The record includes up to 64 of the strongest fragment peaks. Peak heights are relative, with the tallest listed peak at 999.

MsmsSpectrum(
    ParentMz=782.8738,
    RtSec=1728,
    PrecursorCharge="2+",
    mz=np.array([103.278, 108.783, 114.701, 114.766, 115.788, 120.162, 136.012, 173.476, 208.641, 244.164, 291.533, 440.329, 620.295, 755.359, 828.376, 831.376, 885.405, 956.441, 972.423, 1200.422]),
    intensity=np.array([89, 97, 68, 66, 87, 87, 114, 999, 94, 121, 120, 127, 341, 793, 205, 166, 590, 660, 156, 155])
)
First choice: FFSNLAGSGSHSEPK
Reliability: fairly high, 90%
Also possible: -
Modifications: none
Formula: C69H101N19O23
Monoisotopic mass: 1563.7318 Da
Precursor error: +0.8 ppm
Share of listed intensity explained: 31%
Bond coverage: 4 of 14
From protein: Reticulon-like protein (rtn1, B6JZ25)
Residues whose order the peaks leave open: F1-L5, S8-E13, P14-K15
Marked peaks:
y2 244.164
y8 828.376
y9 885.405
y10 956.441

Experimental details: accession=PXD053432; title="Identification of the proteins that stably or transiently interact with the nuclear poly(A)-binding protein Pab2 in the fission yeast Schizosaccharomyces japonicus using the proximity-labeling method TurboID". Species: Schizosaccharomyces japonicus. Experimental condition: material: vegetative cells; genotype: parental strain (untagged); treatment: no bait (parental control); extract: streptavidin enrichment of biotinylated proteins. The peptides result from digestion with trypsin. Instrument: Orbitrap Fusion, HCD.